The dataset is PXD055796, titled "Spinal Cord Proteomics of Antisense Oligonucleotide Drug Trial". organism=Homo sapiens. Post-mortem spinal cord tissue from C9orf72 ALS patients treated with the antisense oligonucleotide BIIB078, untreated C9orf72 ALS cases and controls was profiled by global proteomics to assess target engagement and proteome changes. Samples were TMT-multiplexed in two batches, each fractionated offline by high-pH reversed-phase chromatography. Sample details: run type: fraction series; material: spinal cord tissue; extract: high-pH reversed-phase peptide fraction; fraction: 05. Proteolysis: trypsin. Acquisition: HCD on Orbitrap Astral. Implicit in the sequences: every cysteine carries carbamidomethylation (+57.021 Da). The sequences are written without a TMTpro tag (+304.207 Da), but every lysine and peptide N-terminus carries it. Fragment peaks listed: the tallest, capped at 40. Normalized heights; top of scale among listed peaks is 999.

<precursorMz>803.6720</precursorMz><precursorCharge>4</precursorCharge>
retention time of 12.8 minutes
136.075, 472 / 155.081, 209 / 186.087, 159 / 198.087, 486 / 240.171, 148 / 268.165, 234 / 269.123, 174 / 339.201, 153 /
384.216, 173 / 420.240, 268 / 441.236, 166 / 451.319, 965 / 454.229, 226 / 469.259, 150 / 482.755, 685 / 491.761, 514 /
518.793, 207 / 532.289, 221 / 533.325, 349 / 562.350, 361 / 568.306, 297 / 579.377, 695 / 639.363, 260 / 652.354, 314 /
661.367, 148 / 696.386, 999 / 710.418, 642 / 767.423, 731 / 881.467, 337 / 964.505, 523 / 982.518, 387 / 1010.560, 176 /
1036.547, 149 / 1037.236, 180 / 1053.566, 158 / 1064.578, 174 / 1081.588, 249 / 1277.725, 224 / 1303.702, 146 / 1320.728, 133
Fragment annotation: 136.075 [Imm-Y], 155.081 [int. PG], 186.087 [int. AN], 268.165 [int. PGI], 339.201 [int. PGIA], 420.240 [b1], 451.319 [y1], 454.229 [int. PGIAD], 533.325 [b2], 562.350 [y2-NH3], 579.377 [y2], 652.354 [y9-NH3^2], 696.386 [b3], 710.418 [y3], 767.423 [b4], 881.467 [b5], 964.505 [b6-H2O], 982.518 [b6], 1036.547 [y6-NH3], 1053.566 [y6], 1081.588 [b7], 1303.702 [y9-NH3], 1320.728 [y9]
Top candidate: DLYANTVLSGGTTMYPGIADR(+0.98)MQK
Estimated probability: 65%
Alternative assignments: DLYANTVLSGGTTMYPGIDAR(+0.98)MQK (confidence 10%); something else (confidence 25%)
Neutral mass: 3210.659 Da